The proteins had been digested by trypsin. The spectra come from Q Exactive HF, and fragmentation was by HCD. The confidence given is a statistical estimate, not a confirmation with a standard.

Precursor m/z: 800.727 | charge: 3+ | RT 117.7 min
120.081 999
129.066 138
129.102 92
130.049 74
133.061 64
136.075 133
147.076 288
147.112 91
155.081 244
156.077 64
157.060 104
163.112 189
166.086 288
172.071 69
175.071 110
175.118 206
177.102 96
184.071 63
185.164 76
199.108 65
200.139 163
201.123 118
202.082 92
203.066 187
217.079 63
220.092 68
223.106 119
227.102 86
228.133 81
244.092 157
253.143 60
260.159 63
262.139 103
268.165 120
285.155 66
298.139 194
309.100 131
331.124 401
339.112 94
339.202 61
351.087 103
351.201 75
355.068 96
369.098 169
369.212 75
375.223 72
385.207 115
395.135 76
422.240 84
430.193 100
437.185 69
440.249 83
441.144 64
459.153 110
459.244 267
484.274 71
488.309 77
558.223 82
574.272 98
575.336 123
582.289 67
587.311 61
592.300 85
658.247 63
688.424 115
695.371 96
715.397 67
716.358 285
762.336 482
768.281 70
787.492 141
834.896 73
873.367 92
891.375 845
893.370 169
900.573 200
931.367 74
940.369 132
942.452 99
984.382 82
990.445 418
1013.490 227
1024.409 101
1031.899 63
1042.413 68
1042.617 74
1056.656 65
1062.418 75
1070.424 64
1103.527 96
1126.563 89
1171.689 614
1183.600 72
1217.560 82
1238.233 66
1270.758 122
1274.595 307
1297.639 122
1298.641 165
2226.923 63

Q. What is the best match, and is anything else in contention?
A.
1) PGLTAFEPEALGNLVEGMDFHR, 0.99

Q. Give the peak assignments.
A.
immonium F: 120.081
b2: 155.081
y1: 175.118
b3: 268.165
internal-LGN: 285.155
internal-PEA: 298.139
b4-H2O: 351.201
b4: 369.212
b5-H2O: 422.240
y7-H2O²⁺: 437.185
b5: 440.249
y3: 459.244
y4: 574.272
internal-PEALGN: 582.289
b6: 587.311
b7: 716.358
y6: 762.336
y7-H2O: 873.367
y7: 891.375
b9: 942.452
y8: 990.445
b10: 1013.490
y9: 1103.527
b12: 1183.600
y10: 1217.560
y11: 1274.595
b13: 1297.639
b13 isotope: 1298.641

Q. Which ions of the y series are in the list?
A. y1, y3, y4, y6, y7, y8, y9, y10 and y11.

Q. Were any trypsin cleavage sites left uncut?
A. No site was missed.